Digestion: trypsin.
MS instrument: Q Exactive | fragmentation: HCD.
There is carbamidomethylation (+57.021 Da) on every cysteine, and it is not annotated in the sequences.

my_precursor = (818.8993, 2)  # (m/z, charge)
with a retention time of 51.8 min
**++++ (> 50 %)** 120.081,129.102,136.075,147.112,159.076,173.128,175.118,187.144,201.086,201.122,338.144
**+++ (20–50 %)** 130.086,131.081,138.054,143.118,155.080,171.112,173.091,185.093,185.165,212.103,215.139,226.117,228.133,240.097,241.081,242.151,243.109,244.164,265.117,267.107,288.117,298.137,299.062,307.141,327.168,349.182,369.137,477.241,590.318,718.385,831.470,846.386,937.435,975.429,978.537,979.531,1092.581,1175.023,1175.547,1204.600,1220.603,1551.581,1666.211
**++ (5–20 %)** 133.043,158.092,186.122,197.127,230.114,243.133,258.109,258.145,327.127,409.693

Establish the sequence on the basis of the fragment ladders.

Taking the precursor at m/z 818.8993 with its charge of 2+, we get a neutral mass of 1635.784 Da.

From a start of water plus a proton (19.018), the y ions read from the C-terminal end:
y1 175.118: +156.100 = R
y3 349.182: +174.064 = a mass that would fit S + S
y4 477.241: +128.059 = Q
y5 590.318: +113.077 = L/I
y6 718.385: +128.067 = Q
y7 831.470: +113.085 = L/I
y8 978.537: +147.067 = F
y9 1092.581: +114.044 = N
Remainder from the last y ion to MH+: 544.21 = an open gap

b fragments, read from the N-terminus, starting with one proton (1.007):
b2 159.076: +158.069 = possibly A + S, or G + T (order not shown)
b3 288.117: +129.041 = E

The complement of y 1092.581 lies 257.10 from b 288.117: possibly A + W, or C(+57.02) + P, or E + Q (order not shown)

Putting the steps together: [gap 158.069]E[gap 257.10]NFLQLQ[gap 174.064]R. This is not a full sequence. L = Leu or Ile.

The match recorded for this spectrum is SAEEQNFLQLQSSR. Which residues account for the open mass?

SA weighs 158.069, for the gap of 158.069.
EQ weighs 257.101, for the gap of 257.10.
SS weighs 174.064, for the gap of 174.064.
Whole peptide: calculated 1635.785 Da, measured 1635.784.

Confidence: very strong, 99%
Fragment assignments: 120.081 F immonium, 131.081 a2, 158.092 y1-NH3, 159.076 b2, 175.118 y1, 288.117 b3, 349.182 y3, 477.241 y4, 590.318 y5, 718.385 y6, 831.470 y7, 978.537 y8, 1092.581 y9